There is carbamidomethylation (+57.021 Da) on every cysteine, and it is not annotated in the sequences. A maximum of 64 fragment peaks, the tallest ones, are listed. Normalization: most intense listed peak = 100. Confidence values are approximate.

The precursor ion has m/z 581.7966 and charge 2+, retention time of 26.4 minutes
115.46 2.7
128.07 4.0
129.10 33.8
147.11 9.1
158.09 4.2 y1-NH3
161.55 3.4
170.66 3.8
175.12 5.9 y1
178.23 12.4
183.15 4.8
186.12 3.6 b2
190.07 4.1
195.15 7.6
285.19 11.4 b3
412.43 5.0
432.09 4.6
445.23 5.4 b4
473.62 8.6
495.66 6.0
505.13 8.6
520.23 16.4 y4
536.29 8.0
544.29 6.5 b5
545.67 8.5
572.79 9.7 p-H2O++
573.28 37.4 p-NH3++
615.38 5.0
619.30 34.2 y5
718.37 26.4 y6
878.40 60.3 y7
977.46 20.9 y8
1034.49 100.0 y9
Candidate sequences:
1) KGVCVVNCAR, 99%
PTMs: only the fixed ones | Formula: C46H83N17O14S2 | Monoisotopic mass: 1161.5747 Da | Precursor neutral mass: 1161.579 Da

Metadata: Cleaved with trypsin. The mass spectrometer used was Orbitrap Fusion Lumos, with HCD as the fragmentation method.